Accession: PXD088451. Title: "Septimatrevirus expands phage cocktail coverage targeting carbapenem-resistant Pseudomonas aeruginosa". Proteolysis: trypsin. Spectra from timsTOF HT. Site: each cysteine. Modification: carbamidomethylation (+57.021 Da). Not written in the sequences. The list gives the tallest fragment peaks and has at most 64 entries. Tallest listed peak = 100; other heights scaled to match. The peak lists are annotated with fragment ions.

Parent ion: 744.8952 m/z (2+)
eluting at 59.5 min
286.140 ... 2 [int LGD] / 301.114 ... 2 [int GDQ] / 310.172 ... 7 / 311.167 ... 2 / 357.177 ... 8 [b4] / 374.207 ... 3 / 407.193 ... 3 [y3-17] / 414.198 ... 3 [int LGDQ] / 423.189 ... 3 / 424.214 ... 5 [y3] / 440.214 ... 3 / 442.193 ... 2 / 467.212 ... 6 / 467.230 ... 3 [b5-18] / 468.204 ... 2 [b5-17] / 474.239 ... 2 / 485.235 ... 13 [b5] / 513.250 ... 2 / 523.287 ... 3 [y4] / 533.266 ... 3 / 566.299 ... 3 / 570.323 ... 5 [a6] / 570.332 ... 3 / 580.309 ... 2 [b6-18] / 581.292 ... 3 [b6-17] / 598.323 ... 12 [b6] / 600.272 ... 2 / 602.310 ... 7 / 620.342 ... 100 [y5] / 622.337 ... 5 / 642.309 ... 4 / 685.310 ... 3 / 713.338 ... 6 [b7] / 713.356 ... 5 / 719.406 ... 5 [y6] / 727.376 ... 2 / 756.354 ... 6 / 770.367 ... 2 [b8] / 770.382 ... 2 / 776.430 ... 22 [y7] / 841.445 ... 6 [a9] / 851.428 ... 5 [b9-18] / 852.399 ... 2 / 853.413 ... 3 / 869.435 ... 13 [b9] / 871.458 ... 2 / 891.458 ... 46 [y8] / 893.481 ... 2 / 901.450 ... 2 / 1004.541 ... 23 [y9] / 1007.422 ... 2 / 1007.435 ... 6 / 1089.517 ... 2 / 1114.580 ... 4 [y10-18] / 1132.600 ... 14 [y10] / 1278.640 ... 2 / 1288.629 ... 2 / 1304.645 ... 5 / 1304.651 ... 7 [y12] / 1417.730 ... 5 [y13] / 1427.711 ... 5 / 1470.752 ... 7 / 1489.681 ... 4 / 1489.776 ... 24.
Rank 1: ALGDQIDGVPVNYK
Estimated confidence: 99%
Elemental formula: C66H105N17O22; Mass error: +9.3 ppm